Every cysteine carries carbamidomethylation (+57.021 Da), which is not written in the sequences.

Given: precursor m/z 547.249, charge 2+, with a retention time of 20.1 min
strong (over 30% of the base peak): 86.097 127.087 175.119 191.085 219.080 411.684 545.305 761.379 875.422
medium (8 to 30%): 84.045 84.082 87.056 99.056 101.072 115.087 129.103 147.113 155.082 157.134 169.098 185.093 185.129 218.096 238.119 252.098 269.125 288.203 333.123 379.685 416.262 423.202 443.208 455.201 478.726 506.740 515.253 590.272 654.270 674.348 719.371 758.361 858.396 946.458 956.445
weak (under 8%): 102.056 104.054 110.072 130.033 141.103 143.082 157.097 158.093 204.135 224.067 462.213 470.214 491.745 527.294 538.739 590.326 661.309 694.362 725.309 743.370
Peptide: M(ox)ANSEEQLR 0.99
Theoretical neutral mass: 1092.4870 Da
Bonds covered: 8 of 8
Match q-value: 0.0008
Neutral mass: 1092.483 Da
Assigned peaks:
84.045	Imm-E-H2O
86.097	Imm-L/I
87.056	Imm-N
101.072	Imm-Q
102.056	Imm-E
104.054	Imm-M
155.082	b2-CH4SO
158.093	y1-NH3
175.119	y1
191.085	a2
219.080	b2
269.125	b3-CH4SO
288.203	y2
333.123	b3
416.262	y3
515.253	precursor-CH4SO^2
527.294	y4-H2O
538.739	precursor-NH3^2
545.305	y4
674.348	y5
743.370	y6-H2O
761.379	y6
858.396	y7-NH3
875.422	y7
946.458	y8

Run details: Organism of origin: Sparus aurata. Proteins were digested with trypsin. Note that the instrument was Q Exactive.